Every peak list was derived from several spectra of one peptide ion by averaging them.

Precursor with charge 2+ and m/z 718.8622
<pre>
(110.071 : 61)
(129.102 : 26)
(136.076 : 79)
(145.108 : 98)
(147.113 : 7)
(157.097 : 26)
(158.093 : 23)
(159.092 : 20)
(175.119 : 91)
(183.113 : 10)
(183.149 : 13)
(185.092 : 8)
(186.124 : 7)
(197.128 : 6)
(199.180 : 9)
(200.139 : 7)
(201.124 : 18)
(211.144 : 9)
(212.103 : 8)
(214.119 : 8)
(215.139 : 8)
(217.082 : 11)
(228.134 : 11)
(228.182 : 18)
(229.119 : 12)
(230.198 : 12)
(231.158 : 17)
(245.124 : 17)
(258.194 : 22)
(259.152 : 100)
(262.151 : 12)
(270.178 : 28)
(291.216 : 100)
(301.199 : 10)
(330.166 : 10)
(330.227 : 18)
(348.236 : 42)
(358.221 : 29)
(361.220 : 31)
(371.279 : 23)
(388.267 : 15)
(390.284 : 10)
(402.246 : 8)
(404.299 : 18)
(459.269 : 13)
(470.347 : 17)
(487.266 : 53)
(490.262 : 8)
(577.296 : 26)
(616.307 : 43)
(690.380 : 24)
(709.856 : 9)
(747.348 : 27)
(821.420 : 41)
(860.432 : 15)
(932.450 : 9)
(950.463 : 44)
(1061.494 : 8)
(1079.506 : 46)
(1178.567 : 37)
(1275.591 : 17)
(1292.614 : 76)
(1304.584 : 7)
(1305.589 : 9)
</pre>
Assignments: [(145.108, "whole tag"), (158.093, "y1-NH3"), (175.119, "y1"), (183.113, "LS-H2O internal"), (201.124, "LS internal"), (217.082, "SE internal"), (229.119, "VE internal"), (231.158, "a1"), (245.124, "y2-NH3"), (259.152, "b1"), (262.151, "y2"), (330.166, "LSE internal"), (330.227, "a2"), (358.221, "b2"), (361.220, "y3"), (459.269, "a3"), (487.266, "b3"), (490.262, "y4"), (577.296, "y5"), (616.307, "b4"), (690.380, "y6"), (709.856, "precursor-H2O++"), (747.348, "b5"), (821.420, "y7"), (860.432, "b6"), (932.450, "y8-H2O"), (950.463, "y8"), (1061.494, "y9-H2O"), (1079.506, "y9"), (1178.567, "y10")]
Best hit: (+144.10)-NVEEMLSEVSR - confident
PTMs: an iTRAQ 4-plex tag on the N-terminus; Calculated monoisotopic mass: 1435.7099 Da; Share of listed intensity explained: 55%; Residues the ladder does not order: none

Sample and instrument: The sample derives from Plasmodium falciparum. Method used for fragmentation: HCD.